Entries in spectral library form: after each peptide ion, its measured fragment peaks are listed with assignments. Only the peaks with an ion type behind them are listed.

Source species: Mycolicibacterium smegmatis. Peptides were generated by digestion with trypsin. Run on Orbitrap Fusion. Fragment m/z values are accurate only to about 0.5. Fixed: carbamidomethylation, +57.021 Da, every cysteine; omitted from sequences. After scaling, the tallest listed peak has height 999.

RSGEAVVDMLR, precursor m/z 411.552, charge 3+
129.17	159	a1
157.17	223	y1-H2O
175.13	639	y1
227.22	45	b2-NH3
244.10	58	b2
271.18	170	y2-NH3
288.33	192	y2
419.30	598	y3
420.32	156	y3 isotope
430.19	971	b4
431.36	160	b4 isotope
473.32	542	b9 2+
501.27	999	b5
502.18	248	b5 isotope
534.26	912	y4
535.23	260	y4 isotope
600.34	451	b6
601.38	111	b6 isotope
633.34	519	y5
634.35	210	y5 isotope
Confidence in the match: 99%

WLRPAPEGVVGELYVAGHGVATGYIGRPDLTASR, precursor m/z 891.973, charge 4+
136.13	511	imm. Y
159.14	267	imm. W
175.07	383	y1
272.13	151	a2
300.21	145	b2
456.24	244	b3
547.42	441	y5
553.32	154	b4
581.98	175	b11 2+
646.58	339	b12 2+
653.48	167	y12 2+
739.57	353	y14 2+
759.47	288	y7
817.62	928	y16 2+
886.19	361	y17 2+
907.57	238	b8
914.76	830	y18 2+
950.20	999	y19 2+
978.61	187	a9
999.78	692	y20 2+
1006.55	390	b9
1007.66	198	b9 isotope
1044.66	152	b20 2+ or b30 3+
1081.33	565	y21 2+
1105.61	165	b10
1137.84	215	y22 2+
1230.97	221	y24 2+
1291.71	252	b12
1292.66	180	b12 isotope
Confidence in the match: 99%

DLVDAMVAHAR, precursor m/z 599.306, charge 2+
175.11	269	y1
201.13	999	a2
229.14	457	b2
328.21	109	b3
366.23	83	y3-NH3
383.24	87	y3
454.12	205	y4
553.27	325	y5
645.39	93	b6
684.32	306	y6
685.39	84	y6 isotope
755.43	280	y7
870.46	648	y8
871.46	307	y8 isotope
969.53	283	y9
970.54	144	y9 isotope
Confidence in the match: 99%